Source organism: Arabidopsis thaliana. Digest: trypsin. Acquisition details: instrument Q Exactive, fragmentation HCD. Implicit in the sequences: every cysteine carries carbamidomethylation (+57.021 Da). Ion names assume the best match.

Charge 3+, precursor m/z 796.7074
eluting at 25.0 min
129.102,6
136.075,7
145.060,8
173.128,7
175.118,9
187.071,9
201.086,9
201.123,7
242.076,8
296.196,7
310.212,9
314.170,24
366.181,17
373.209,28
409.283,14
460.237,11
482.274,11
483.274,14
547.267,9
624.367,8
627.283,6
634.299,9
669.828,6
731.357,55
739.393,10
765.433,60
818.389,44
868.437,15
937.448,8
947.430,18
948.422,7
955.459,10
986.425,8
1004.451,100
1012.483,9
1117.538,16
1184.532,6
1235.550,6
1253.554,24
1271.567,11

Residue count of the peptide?
Number of residues: 24.

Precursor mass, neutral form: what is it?
2387.100 Da, the result of (m/z minus 1.00728) times 3.

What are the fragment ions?
373.209 (y3+), 460.237 (y4+), 547.267 (y5+), 634.299 (y6+), 731.357 (y7+), 366.181 (y7++), 818.389 (y8+), 947.430 (y9+), 1004.451 (y10+), 1117.538 (y11+), 310.212 (b3+), 409.283 (b4+), 624.367 (b6+), 739.393 (b7+), 868.437 (b8+), 955.459 (b9+), 1012.483 (b10+), 1184.532 (b12+), 1271.567 (b13+), 129.102 (y1-H2O+), 986.425 (y10-H2O+), 937.448 (b9-H2O+), 1253.554 (b13-H2O+), 145.060 (internal-SG), 173.128 (internal-SL-CO), 187.071 (internal-GE), 201.123 (internal-SL), 296.196 (internal-PVV)

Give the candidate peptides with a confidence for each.
IPVVSQDESGN[Deamidated]GSLGESPSSSPEK
How sure: 95%

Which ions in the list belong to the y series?
y3, y4, y5, y6, y7, y8, y9, y10 and y11.

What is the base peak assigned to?
The peak at m/z 1004.451 is the ion y10+, which here means the last 10 residues (GESPSSSPEK), charge 1+.

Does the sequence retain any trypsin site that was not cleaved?
Zero missed sites.

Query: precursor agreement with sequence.
Taking 796.7065 as the calculated m/z, the error equals +1.2 ppm.